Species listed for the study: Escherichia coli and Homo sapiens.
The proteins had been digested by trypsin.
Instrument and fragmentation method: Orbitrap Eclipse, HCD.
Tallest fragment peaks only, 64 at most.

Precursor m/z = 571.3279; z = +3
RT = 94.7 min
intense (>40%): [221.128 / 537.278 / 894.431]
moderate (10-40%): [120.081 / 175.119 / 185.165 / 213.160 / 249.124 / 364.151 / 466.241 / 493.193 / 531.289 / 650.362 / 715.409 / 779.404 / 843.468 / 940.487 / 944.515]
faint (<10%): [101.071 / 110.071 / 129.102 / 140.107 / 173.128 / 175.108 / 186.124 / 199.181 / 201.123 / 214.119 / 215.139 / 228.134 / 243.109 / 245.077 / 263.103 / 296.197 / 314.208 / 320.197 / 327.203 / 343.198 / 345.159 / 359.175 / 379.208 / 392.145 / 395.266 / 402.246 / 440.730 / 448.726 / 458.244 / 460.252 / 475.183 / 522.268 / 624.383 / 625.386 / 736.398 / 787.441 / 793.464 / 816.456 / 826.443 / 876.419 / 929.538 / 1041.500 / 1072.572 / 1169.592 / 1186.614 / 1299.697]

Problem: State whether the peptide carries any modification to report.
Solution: Yes, as follows: propionylation on K10.

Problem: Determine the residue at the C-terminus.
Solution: It is arginine (R).

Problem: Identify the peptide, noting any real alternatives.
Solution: VLTVINQTQK(prop)ENLR (0.90)

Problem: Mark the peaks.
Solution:
y1 +R 175.119
y3 +NL 402.246
y4 +E 531.289
y5 +K(prop) 715.409
y6 +Q 843.468
y7 +T 944.515
y8 +Q 1072.572
y9 +N 1186.614
y10 +I 1299.697
b2 +VL 213.160
b3 +T 314.208
y6-NH3 826.443
y9-NH3 1169.592
b3-H2O 296.197
b4-H2O 395.266
a2 185.165
int. VIN 327.203
imm Q 101.071

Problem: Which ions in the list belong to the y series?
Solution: y1, y3, y4, y5, y6, y7, y8, y9 and y10.

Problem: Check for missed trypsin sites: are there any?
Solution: Zero missed sites.